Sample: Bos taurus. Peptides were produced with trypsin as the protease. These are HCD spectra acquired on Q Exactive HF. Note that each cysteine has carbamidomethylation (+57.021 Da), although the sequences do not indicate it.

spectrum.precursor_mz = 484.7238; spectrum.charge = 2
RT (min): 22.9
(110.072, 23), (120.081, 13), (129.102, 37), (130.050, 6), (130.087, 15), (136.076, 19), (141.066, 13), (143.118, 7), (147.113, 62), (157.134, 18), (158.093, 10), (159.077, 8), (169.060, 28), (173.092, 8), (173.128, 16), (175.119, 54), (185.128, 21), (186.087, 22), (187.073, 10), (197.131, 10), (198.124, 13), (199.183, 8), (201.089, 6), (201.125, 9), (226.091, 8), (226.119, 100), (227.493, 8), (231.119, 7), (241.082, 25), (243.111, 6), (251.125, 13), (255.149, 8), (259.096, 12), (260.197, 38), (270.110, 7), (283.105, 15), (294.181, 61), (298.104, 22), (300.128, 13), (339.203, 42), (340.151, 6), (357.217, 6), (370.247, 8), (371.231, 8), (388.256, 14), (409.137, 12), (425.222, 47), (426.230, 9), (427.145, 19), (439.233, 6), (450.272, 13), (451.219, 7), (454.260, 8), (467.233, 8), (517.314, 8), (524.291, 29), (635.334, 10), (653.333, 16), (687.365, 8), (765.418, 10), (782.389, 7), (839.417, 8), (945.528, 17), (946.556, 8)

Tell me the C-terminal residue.
It is lysine (K).

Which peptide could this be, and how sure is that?
EGEEVMFK, 99%

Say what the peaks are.
- 120.081: immonium F
- 129.102: y1-H2O
- 130.087: y1-NH3
- 147.113: y1
- 159.077: a2
- 169.060: b2-H2O
- 187.073: b2
- 294.181: y2
- 298.104: b3-H2O
- 425.222: y3
- 427.145: b4-H2O
- 524.291: y4
- 653.333: y5

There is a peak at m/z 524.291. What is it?
At m/z 524.291: y4, corresponding to the last 4 residues (VMFK), charge 1+.

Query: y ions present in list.
y1, y2, y3, y4 and y5.